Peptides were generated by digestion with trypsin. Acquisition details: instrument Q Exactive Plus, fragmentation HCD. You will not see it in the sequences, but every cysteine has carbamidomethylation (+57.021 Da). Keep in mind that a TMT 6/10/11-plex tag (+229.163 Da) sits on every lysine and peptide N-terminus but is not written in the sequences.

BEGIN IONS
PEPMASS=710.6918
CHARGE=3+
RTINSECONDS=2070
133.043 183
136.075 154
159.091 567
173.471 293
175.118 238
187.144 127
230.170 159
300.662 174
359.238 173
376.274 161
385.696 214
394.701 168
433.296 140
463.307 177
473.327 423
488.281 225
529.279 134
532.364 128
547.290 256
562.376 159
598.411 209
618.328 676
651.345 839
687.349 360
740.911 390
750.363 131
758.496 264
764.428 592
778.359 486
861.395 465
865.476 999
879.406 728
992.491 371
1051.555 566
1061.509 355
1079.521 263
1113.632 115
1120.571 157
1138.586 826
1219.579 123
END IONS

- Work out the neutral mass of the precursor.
  2129.054 Da = 3 × (m/z − 1.00728).

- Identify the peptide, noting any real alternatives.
  DTTACTLSWTIYELAR
Probability correct: 99%
Other candidates: none in contention

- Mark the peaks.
  imm C(cam) 133.043
imm Y 136.075
imm W 159.091
y_1 175.118
cleaved tag 230.170
y_3 359.238
y_4 488.281
b_3-H2O 529.279
b_3 547.290
b_4 618.328
y_5 651.345
a_5 750.363
y_6 764.428
b_5 778.359
b_6-H2O 861.395
y_7 865.476
b_6 879.406
b_7 992.491
y_8 1051.555
b_8-H2O 1061.509
b_8 1079.521
y_9-H2O 1120.571
y_9 1138.586